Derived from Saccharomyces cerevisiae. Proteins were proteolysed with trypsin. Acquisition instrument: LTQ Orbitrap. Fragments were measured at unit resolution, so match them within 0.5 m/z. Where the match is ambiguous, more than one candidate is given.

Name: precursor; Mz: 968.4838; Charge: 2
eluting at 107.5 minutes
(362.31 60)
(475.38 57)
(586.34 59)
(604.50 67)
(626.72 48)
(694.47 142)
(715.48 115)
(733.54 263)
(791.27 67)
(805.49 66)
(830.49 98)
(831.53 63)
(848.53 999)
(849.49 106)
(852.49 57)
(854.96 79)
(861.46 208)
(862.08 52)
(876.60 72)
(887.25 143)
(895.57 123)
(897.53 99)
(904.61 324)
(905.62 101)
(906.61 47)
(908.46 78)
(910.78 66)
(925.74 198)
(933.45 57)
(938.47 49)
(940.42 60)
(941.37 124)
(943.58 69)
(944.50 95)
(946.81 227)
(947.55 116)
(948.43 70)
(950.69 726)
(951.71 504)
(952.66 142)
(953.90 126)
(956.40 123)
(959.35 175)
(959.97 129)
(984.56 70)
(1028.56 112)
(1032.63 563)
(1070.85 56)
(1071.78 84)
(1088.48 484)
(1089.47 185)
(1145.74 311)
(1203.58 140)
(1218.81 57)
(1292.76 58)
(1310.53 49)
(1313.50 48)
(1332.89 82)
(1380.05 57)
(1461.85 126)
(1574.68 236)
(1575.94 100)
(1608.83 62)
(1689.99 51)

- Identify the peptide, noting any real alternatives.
  DVLNDSFLAIDEEINTK - very strong, 99%

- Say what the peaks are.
  848.53 y7 | 1032.63 y9 | 1088.48 b10 | 904.61 b8 | 1145.74 y10 | 733.54 y6 | 1574.68 b14 | 861.46 y15(2+) | 1089.47 b10 13C | 959.35 prec-H2O(2+) | 1203.58 b11 | 1461.85 b13 | 947.55 a9 | 715.48 y6-H2O | 849.49 y7 13C | 905.62 b8 13C | 830.49 y7-H2O | 944.50 y8-NH3 | 1071.78 b10-NH3 | 1332.89 b12 | 876.60 a8 | 943.58 y8-H2O | 604.50 y5 | 1608.83 y14 | 362.31 y3 | 586.34 y5-H2O | 1292.76 y11 | 475.38 y4 | 1070.85 b10-H2O

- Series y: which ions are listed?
  y3, y4, y5, y6, y7, y9, y10, y11, y14 and y15.

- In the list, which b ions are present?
  b8, b10, b11, b12, b13 and b14.

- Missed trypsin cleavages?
  Zero.